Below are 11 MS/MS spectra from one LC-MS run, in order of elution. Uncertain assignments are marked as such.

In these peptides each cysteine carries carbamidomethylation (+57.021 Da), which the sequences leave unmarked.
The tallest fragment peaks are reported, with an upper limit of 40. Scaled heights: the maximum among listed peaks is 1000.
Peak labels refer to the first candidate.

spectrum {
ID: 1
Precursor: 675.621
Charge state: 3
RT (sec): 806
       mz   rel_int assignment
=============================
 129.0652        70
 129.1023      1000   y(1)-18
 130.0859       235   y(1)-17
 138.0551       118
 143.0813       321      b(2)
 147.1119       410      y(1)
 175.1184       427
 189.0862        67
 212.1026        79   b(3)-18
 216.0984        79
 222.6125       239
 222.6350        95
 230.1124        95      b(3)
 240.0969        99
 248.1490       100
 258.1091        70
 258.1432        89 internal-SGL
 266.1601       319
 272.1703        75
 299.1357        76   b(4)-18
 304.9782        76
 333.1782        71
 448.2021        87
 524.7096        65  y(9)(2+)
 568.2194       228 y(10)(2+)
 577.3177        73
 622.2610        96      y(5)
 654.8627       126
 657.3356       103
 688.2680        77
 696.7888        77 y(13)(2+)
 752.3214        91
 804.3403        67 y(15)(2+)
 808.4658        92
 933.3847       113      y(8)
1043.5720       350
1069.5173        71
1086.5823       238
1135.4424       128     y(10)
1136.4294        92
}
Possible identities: {"AASSTSQSGLSN[Deamidated]SSHNCSNK": 0.85}

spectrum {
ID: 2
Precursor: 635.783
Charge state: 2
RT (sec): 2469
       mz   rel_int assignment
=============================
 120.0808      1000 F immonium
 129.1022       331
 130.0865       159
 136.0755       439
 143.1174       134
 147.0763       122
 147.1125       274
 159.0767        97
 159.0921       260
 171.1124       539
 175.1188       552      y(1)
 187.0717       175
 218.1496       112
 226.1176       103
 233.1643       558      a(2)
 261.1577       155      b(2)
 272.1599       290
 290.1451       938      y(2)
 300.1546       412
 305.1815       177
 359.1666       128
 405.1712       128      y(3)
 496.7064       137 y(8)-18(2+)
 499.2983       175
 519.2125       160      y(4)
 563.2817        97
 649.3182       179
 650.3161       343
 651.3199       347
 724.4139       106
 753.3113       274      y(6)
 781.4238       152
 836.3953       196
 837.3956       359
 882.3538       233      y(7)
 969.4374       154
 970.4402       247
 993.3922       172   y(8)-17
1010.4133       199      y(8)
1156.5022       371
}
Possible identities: {"FLQESFNN[Deamidated]DR": 0.98}

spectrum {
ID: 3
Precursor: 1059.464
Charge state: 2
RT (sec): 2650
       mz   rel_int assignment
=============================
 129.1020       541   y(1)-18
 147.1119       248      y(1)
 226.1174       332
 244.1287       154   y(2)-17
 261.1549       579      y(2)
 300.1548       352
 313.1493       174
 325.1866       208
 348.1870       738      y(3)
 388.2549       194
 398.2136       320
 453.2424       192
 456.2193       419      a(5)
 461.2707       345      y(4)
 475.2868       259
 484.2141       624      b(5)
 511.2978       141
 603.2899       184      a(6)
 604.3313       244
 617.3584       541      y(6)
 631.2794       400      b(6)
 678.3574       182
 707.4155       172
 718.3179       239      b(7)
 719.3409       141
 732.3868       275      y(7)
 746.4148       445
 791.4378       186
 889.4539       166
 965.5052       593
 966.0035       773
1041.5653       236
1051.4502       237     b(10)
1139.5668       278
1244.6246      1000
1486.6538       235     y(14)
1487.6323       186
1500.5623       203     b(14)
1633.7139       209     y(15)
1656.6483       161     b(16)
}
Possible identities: {"SSTAHFSGFESCSN[Deamidated]GVISNK at M+1": 0.90}

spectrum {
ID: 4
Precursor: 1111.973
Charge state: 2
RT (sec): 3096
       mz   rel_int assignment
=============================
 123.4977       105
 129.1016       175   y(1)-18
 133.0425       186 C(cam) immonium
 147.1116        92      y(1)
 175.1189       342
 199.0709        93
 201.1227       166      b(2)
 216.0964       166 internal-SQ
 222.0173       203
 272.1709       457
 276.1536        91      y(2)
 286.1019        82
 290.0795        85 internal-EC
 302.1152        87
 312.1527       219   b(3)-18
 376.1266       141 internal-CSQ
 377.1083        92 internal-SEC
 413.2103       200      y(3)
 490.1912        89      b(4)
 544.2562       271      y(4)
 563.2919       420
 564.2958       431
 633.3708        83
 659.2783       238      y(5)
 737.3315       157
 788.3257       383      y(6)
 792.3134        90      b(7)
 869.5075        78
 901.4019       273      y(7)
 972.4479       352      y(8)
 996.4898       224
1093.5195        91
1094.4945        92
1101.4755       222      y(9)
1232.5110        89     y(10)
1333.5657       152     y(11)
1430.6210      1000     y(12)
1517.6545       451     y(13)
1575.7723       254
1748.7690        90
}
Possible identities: {"LSECSQSPTMEAIEDMHEK at M+1": 0.99}

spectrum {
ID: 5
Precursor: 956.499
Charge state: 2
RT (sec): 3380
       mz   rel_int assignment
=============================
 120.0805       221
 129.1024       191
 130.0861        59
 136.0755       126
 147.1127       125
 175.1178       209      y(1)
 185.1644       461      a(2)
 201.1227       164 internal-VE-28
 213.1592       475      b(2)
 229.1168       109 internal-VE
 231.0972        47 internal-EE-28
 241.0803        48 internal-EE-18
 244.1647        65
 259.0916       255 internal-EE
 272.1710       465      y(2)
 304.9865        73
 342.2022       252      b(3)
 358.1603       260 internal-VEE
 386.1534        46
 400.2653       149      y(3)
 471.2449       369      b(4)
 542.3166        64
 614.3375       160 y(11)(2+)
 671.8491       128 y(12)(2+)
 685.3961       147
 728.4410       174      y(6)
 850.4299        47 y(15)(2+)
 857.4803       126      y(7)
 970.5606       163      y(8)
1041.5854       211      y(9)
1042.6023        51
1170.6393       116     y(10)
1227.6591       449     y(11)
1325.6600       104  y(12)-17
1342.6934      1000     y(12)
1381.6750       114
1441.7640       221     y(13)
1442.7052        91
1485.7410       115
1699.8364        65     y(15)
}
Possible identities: {"LVEEVN[Deamidated]GEALESQLKPR": 0.99}

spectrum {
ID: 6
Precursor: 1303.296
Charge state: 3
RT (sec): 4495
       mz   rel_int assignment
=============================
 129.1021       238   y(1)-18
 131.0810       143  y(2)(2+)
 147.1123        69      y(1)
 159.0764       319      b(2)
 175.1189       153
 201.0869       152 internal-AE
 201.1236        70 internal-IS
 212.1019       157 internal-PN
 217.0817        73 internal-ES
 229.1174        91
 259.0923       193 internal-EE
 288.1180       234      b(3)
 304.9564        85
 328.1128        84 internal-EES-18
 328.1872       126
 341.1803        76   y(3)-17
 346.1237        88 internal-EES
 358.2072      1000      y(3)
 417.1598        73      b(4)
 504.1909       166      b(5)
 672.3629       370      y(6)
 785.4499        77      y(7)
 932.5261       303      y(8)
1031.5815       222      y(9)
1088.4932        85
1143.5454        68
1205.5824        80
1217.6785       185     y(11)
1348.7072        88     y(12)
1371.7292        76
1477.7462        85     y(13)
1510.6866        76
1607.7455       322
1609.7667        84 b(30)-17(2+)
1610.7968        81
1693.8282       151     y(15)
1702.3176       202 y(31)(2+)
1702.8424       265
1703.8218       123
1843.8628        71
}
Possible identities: {"SAEESPSGTLEATEKEPVNKESEEMSVVFISNLPNK at M+1": 0.75, "SAEESPSGTLEATEKEPVN[Deamidated]KESEEMSVVFISNLPNK": 0.15}
A deamidated peptide is hard to tell from a heavier isotope of the unmodified one.

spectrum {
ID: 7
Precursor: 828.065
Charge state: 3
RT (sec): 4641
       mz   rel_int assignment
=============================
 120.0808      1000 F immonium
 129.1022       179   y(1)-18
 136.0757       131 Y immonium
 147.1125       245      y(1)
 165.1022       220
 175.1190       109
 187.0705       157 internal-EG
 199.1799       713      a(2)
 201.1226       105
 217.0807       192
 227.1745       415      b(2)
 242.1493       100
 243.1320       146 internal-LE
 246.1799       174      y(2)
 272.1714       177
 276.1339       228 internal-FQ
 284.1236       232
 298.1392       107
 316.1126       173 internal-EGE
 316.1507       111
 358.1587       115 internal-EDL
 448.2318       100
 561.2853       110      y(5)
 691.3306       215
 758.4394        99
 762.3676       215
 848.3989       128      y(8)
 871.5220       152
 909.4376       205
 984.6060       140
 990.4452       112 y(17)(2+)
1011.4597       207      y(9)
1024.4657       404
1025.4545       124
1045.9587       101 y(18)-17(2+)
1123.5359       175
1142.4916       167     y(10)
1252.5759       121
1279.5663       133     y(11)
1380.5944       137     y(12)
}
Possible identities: {"LLFQEDLEITHMYSAEGEEVK at M+1": 0.99}

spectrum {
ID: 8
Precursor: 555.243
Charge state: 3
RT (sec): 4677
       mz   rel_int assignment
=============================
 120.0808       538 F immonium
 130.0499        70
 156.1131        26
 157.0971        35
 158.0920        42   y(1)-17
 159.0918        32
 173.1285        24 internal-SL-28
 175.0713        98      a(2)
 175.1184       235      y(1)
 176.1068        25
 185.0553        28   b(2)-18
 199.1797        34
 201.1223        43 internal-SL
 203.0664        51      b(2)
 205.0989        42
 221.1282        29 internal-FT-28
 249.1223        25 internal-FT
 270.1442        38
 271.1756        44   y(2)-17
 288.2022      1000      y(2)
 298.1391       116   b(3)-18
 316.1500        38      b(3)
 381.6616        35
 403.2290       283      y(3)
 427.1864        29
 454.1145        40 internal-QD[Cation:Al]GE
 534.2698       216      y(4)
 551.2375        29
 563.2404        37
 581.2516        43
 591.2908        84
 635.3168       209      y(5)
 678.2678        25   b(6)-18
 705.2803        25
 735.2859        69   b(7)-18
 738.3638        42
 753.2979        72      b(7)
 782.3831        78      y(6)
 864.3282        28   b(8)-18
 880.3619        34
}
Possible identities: {"DSLLQDGEFTMDLR plus an aluminium ion in place of three protons (+23.958 Da), site not determined": 0.90}

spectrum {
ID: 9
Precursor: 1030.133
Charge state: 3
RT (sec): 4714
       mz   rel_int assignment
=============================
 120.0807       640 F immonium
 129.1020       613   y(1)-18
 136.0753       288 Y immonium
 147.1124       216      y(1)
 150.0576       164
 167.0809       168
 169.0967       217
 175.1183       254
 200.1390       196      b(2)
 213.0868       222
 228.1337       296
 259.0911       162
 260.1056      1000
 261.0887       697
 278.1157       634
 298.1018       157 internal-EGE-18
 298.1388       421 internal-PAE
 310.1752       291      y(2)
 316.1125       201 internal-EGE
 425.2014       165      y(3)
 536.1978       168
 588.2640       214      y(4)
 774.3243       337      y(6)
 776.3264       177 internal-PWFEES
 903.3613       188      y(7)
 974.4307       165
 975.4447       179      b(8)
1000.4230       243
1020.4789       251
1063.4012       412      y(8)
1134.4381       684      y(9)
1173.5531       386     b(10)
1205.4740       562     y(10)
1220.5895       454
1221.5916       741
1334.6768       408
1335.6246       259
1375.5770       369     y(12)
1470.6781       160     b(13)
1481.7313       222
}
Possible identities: {"AKPWFEESPTPAELEGLAACEGEYDYK at M+1": 0.99}

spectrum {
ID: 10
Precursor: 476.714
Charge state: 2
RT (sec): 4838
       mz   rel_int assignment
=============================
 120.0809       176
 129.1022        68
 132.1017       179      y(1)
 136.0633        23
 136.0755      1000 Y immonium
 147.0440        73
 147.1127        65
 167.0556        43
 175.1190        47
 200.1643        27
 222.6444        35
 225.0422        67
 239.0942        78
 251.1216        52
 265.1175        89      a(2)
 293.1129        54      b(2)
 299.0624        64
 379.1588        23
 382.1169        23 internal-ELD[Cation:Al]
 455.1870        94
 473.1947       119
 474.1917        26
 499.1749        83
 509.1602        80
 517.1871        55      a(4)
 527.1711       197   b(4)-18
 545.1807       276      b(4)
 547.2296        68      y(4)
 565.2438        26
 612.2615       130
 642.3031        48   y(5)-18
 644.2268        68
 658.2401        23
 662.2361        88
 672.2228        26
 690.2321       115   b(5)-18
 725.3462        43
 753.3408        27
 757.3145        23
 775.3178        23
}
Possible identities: {"YELDYIL with an aluminium ion in place of three protons (+23.958 Da) (unlocalised)": 0.90}

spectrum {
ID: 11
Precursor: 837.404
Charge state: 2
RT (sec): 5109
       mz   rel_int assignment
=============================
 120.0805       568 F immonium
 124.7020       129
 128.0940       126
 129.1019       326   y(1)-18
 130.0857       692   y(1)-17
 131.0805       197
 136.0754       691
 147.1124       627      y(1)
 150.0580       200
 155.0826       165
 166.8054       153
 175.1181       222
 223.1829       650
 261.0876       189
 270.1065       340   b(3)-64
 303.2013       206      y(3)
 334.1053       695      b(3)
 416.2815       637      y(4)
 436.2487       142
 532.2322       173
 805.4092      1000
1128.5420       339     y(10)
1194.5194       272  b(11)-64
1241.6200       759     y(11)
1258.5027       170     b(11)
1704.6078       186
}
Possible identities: {"ADM[Oxidation]VIEAVFEDLGVK with a sodium ion in place of a proton (+21.982 Da); the site is not settled": 0.40}

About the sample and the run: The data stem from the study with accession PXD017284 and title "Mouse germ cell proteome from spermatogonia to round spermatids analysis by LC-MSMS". In terms of species, the sample is from Mus musculus. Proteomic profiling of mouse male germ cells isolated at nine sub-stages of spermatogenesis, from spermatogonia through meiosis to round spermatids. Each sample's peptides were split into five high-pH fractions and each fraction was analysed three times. The digestion used trypsin. Fragmentation: HCD; instrument: Q Exactive HF.